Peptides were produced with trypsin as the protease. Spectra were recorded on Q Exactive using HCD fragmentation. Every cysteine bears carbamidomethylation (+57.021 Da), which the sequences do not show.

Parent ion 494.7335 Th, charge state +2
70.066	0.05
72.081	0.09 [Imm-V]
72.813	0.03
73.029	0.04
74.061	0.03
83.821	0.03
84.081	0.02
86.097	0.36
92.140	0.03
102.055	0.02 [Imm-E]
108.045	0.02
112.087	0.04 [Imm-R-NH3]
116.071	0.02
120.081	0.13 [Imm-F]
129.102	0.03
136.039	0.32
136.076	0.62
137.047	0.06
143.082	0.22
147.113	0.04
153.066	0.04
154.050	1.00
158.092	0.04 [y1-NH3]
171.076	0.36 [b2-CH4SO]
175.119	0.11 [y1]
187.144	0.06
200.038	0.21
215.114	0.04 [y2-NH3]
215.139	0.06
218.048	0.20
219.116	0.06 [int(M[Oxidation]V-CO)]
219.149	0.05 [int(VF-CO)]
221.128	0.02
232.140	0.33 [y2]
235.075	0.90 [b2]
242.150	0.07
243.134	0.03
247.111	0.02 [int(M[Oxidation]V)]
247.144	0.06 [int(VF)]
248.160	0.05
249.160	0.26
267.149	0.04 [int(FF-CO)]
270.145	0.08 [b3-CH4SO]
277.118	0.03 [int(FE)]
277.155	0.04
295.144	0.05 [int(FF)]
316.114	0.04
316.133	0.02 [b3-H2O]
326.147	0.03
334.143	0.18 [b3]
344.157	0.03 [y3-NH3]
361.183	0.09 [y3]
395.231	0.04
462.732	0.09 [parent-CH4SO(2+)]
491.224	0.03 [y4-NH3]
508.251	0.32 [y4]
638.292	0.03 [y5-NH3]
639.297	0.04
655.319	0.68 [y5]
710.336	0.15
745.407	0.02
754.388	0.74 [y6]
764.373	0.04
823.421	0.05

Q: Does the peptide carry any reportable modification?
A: Yes, the following: oxidation on M2.

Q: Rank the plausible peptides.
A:
1) SM[Oxidation]VFFEGR 99%

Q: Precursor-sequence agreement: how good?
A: Since the calculated m/z is 494.7315, the error works out to +4.1 ppm.

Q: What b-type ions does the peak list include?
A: b2 and b3.

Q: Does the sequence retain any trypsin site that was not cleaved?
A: It has none.

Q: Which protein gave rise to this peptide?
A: Uroporphyrinogen decarboxylase (URO-D) domain-containing protein (TEPIRE1_0323, F4LTG1, Tepidanaerobacter acetatoxydans), residues 299 to 306.